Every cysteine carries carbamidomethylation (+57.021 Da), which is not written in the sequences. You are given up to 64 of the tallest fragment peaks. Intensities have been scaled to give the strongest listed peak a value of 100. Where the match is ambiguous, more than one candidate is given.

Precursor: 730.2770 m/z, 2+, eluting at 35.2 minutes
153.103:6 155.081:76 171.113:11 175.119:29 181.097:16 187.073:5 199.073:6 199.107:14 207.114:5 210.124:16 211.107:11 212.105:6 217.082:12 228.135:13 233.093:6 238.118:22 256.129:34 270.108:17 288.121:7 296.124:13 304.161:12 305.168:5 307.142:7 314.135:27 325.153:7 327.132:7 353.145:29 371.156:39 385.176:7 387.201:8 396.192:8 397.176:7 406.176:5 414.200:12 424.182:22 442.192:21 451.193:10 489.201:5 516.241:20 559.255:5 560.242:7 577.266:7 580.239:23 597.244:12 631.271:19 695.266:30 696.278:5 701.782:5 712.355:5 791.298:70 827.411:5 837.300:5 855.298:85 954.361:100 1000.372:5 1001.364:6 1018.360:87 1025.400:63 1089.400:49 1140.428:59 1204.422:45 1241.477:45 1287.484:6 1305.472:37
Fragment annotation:
175.119  y1 +R
304.161  y2 +E
451.193  y3 +M[Oxidation]
580.239  y4 +E
695.266  y5 +D
855.298  y6 +C
1018.360  y7 +Y
1089.400  y8 +A
1204.422  y9 +D
1305.472  y10 +T
155.081  b2 +GP
256.129  b3 +T
371.156  b4 +D
442.192  b5 +A
387.201  y3-CH4SO
516.241  y4-CH4SO
631.271  y5-CH4SO
791.298  y6-CH4SO
954.361  y7-CH4SO
1025.400  y8-CH4SO
1140.428  y9-CH4SO
1241.477  y10-CH4SO
238.118  b3-H2O
353.145  b4-H2O
424.182  b5-H2O
228.135  a3
414.200  a5
171.113  internal-PT-CO
181.097  internal-PT-H2O
187.073  internal-DA
199.073  internal-TD-H2O
199.107  internal-PT
217.082  internal-TD
270.108  internal-TDA-H2O
288.121  internal-TDA
296.124  internal-PTD-H2O
314.135  internal-PTD
Assignment: GPTDAYCDEM[Oxidation]ER
Estimated confidence: 0.99
Precursor error: +0.2 ppm
Cleavages seen: 10 of 11
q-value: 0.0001
Source protein: T-complex protein 1 subunit alpha (101742382, A0A8R2AFN9)
Taxon: Bombyx mori
Precursor neutral mass: 1458.539 Da
Residues the ladder does not order: G1-P2

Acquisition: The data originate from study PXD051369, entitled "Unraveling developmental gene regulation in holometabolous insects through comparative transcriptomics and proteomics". Taxonomy: Bombyx mori. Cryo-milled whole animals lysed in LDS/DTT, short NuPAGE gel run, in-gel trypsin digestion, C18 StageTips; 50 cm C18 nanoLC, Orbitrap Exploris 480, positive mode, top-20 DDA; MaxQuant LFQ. The sample: material: whole animal; time: egg, freshly laid (white); stage: egg. For digestion, trypsin was used. Recorded with HCD fragmentation (instrument: Orbitrap Exploris 480).